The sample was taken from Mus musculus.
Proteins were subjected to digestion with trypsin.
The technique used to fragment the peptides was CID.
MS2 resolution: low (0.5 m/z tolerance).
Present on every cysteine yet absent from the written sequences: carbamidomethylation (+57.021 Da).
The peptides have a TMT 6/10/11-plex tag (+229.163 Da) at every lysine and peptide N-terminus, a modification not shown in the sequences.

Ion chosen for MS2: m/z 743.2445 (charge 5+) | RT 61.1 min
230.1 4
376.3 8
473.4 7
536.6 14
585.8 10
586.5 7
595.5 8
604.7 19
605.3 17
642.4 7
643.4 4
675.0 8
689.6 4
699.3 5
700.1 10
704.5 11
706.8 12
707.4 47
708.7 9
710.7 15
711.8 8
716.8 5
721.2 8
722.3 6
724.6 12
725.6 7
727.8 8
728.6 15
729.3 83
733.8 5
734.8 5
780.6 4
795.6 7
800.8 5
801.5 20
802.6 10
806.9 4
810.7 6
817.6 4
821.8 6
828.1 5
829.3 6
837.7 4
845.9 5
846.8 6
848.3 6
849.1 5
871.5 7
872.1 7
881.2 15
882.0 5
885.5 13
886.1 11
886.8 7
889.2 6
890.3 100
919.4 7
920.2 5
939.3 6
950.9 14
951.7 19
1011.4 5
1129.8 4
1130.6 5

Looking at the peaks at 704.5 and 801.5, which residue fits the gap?
Gap of 97.0 observed, consistent with residue mass 97.1 for proline (P).

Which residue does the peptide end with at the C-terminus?
Lysine (K)

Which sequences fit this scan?
- AENGKLVINGKPITIFQERDPTNIK - secure, 99%

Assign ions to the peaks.
| m/z | ion |
|---|---|
| 376.3 | y_1 |
| 536.6 | b_6(2+) |
| 585.8 | b_7(2+) |
| 675.0 | b_13(3+) |
| 704.5 | y_4 |
| 801.5 | y_5 |
| 802.6 | y_5 iso1 |
| 845.9 | y_12(2+) |
| 881.2 | b_18(3+) or y_19(3+) |
| 950.9 | y_14(2+) |
| 1129.8 | y_15(2+) |

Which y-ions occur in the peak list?
y1, y4, y5, y12, y14 and y15.

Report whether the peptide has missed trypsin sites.
2, namely after K5 and R19.